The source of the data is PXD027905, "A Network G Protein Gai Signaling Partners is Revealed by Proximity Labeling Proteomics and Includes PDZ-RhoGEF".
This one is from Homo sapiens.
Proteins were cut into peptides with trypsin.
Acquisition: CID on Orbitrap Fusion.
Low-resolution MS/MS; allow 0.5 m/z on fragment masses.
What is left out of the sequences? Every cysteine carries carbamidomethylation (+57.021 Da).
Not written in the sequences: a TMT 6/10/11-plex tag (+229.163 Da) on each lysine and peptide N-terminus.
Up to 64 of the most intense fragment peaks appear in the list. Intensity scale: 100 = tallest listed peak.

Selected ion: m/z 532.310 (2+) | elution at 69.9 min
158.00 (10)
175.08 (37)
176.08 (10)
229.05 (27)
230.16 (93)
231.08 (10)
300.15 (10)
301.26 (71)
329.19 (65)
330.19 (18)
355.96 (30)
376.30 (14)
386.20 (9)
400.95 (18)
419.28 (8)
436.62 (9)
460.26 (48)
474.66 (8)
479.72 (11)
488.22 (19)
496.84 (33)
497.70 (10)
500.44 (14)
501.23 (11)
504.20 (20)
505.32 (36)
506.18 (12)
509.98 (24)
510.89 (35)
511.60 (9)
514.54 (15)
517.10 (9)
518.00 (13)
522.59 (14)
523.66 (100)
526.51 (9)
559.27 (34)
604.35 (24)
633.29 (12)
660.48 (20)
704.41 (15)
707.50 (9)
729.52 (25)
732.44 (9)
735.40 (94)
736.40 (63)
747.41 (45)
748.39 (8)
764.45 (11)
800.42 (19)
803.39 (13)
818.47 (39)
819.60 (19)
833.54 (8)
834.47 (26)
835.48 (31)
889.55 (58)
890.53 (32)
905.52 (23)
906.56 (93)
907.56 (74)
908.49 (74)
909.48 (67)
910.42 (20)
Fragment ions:
m/z 175.08: y1 +R
m/z 505.32: y5
m/z 604.35: y6 +V
m/z 735.40: y7 +M
m/z 329.19: b1 +V
m/z 460.26: b2 +M
m/z 559.27: b3 +V
m/z 660.48: b4 +T
m/z 747.41: b5 +S
m/z 818.47: b6 +A
m/z 889.55: b7 +A
m/z 300.15: y3-NH3
m/z 386.20: y4-H2O
m/z 488.22: y5-NH3
m/z 800.42: b6-H2O
m/z 301.26: a1
m/z 523.66: precursor-H2O++
m/z 506.18: y5 isotope
m/z 748.39: b5 isotope
m/z 819.60: b6 isotope
m/z 890.53: b7 isotope
Assignment: VMVTSAAR, high, 99%
Theoretical neutral mass: 1062.6059 Da | Share of listed intensity explained: 43% | Cleavages seen: 7 of 7 | Source protein: Protein AHNAK2 (AHNAK2, Q8IVF2) | Organism: Homo sapiens | Precursor neutral mass: 1062.605 Da | Residues whose order the peaks leave open: none